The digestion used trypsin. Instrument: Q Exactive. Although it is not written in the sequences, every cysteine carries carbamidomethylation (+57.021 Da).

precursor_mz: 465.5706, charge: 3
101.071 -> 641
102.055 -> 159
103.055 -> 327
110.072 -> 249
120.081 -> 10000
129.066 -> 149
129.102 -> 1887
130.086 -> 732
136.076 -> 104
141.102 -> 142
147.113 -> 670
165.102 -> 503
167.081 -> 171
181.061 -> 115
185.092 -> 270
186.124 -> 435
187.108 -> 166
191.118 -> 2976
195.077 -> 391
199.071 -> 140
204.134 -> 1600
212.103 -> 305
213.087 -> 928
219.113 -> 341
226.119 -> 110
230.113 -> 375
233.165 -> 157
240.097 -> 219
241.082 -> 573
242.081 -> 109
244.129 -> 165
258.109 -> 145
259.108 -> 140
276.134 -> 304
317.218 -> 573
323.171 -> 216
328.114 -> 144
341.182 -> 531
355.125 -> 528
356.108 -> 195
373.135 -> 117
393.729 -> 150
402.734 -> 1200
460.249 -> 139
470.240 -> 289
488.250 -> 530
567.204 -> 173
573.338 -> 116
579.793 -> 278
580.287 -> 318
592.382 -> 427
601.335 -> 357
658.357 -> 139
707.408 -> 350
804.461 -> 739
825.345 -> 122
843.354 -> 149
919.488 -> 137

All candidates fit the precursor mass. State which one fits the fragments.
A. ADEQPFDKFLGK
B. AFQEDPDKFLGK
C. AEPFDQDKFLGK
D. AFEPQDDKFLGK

Answer: B
For the b and y ions, the match counts are 5 for A, 10 for B, 5 for C and 6 for D.

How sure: 0.99
Peak annotations: 147.11 is y1; 204.13 is y2; 317.22 is y3; 592.38 is y5; 707.41 is y6; 804.46 is y7; 402.73 is y7^2+; 919.49 is y8; 460.25 is y8^2+; 219.11 is b2; 129.10 is y1-H2O; 130.09 is y1-NH3; 186.12 is y2-H2O; 187.11 is y2-NH3; 393.73 is y7-H2O^2+; 579.79 is y10-H2O^2+; 580.29 is y10-NH3^2+; 191.12 is a2; 185.09 is internal-DP-CO; 213.09 is internal-DP; 230.11 is internal-QE-CO; 240.10 is internal-QE-H2O; 244.13 is internal-DK; 258.11 is internal-QE; 276.13 is internal-FQ; 328.11 is internal-DPD; 341.18 is internal-PDK; 355.13 is internal-QED-H2O; 373.14 is internal-QED; 488.25 is internal-PDKF; 601.34 is internal-PDKFL; 658.36 is internal-PDKFLG; 101.07 is imm. Q; 102.06 is imm. E; 120.08 is imm. F